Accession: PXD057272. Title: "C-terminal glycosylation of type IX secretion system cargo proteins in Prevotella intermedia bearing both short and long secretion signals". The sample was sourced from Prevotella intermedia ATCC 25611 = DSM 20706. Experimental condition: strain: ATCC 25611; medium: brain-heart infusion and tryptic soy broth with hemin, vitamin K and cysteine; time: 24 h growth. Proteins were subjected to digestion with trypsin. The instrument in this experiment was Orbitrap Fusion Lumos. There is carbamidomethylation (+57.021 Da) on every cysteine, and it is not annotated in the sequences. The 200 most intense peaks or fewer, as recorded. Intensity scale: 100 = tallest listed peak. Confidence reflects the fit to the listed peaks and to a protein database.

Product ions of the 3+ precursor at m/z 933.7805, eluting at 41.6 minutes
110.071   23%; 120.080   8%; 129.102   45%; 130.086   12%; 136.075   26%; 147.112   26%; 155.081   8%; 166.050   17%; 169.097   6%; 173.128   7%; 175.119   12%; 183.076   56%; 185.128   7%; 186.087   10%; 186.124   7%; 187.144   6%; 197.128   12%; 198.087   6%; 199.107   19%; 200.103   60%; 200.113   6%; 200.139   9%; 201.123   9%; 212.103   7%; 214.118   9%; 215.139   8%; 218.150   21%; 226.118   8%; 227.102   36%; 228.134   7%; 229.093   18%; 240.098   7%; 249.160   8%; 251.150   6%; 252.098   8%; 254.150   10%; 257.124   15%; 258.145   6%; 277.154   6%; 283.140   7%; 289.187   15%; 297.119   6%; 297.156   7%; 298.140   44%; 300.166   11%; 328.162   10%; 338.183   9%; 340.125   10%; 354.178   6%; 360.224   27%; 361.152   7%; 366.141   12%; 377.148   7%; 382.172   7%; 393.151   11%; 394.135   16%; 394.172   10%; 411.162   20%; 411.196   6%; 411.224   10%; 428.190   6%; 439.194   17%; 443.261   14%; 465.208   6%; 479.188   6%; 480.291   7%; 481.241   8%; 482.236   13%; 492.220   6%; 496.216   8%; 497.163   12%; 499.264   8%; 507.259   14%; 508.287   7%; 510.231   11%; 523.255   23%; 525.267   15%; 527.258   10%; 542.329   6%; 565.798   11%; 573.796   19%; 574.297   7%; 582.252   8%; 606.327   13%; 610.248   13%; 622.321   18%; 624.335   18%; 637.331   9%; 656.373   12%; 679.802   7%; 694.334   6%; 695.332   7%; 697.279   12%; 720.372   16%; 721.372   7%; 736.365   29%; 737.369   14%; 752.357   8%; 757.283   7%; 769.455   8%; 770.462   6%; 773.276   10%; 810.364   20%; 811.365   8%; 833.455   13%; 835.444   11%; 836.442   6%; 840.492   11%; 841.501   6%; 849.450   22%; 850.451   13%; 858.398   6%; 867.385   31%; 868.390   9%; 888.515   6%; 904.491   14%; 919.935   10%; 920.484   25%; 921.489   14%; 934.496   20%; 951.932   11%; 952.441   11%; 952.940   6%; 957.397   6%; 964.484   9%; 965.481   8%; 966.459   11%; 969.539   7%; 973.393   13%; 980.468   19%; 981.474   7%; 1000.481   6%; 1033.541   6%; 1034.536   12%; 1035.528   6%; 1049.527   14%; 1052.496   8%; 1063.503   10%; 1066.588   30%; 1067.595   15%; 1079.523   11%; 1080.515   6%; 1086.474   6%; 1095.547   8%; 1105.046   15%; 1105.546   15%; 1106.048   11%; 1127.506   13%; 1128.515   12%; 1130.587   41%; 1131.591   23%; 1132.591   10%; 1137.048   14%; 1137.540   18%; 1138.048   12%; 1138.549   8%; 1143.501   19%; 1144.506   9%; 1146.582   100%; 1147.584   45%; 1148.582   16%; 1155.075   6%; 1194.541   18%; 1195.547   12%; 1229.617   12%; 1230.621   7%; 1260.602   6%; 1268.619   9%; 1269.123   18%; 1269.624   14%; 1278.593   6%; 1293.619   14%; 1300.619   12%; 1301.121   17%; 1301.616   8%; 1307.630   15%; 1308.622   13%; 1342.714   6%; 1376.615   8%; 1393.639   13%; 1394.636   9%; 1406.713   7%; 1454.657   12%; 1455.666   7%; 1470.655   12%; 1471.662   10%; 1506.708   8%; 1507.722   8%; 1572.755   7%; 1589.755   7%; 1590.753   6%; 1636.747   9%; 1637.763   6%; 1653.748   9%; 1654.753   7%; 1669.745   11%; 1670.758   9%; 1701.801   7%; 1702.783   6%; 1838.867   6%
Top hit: AQGGNVGLSLHEDDLM[+15.9949]PEALNVM[+31.9898]AAAK
Chance of being right: 90%
Modifications: oxidation on M16 and dioxidation on M23
Chemical formula: C116H191N33O43S2
Theoretical neutral mass: 2798.3215 Da
Intensity explained: 56%
Protein match: Phosphoglycerate kinase (pgk, A0A2D3L615)
Protein positions: 248-274
Neutral mass: 2798.320 Da
Stretches of unproven order: A1-Q2, G4-N5, G7-L10
Annotated peaks:
- 1146.582: y11+
- 200.103: b2+
- 183.076: b2-NH3+
- 1147.584: y11+ M+1
- 129.102: y1-H2O+
- 298.140: internal PEA
- 227.102: internal PE
- 867.385: b17-NH3++
- 736.365: y7+
- 360.224: y4+
- 147.112: y1+
- 920.484: y9+
- 110.071: imm(H)
- 523.255: y5+
- 849.450: y8+
- 218.150: y2+
- 411.162: b5-NH3+
- 810.364: y15-NH3++
- 573.796: y11++
- 199.107: internal PE-CO
- 622.321: y6+
- 229.093: internal GGN
- 624.335: internal PEALNV
- 1269.123: y25-CH4SO++ M+1
- 1137.540: y21++ M+1
- 1301.121: y25++ M+1
- 1148.582: y11+ M+2
- 1105.546: y21-CH4SO++ M+1
- 1105.046: y21-CH4SO++
- 525.267: y10++
- 289.187: y3+
- 257.124: b3+
- 1137.048: y21++
- 1293.619: y12+
- 921.489: y9+ M+1
- 737.369: y7+ M+1
- 1049.527: y10+
- 1269.624: y25-CH4SO++ M+2
- 1393.639: b14+
- 850.451: y8+ M+1
- 1300.619: y25++
- 1138.048: y21++ M+2
- 1034.536: b11+
- 130.086: y1-NH3+
- 1229.617: y12-CH4SO+
- 497.163: internal HEDD
- 951.932: y17++
- 1106.048: y21-CH4SO++ M+2
- 510.231: b6-NH3+
- 952.441: y17++ M+1
- 527.258: b6+
- 328.162: internal GGNV
- 411.224: internal PEAL
- 919.935: y17-CH4SO++
- 186.087: internal QG
- 201.123: y2-NH3+
- 1268.619: y25-CH4SO++
- 200.139: y2-H2O+
- 214.118: internal NV
- 1394.636: b14+ M+1
- 1653.748: b16+
- 1636.747: y15+
- 338.183: internal SLH
- 1506.708: b15+
- 1507.722: b15+ M+1
- 1138.549: y21++ M+3
- 752.357: y14-H2O++
- 1376.615: b14-NH3+
- 1301.616: y25++ M+2
- 499.264: a6+
- 1654.753: b16+ M+1
- 185.128: internal AL
- 1701.801: y16-CH4SO+
- 1230.621: y12-CH4SO+ M+1
- 186.124: internal NV-CO
- 1572.755: y15-CH4SO+
- 377.148: internal NVM[+31.9898]
- 574.297: y11++ M+1
- 228.134: internal LN
- 1589.755: b16-CH4SO+
- 240.098: b3-NH3+
- 1637.763: y15+ M+1
- 297.119: b4-NH3+
- 1260.602: b13-H2O+
- 1838.867: y17-CH4SO+
- 251.150: internal LH
- 1590.753: b16-CH4SO+ M+1
- 428.190: b5+
- 952.940: y17++ M+2
- 200.113: internal PE-CO M+1
- 258.145: internal GLS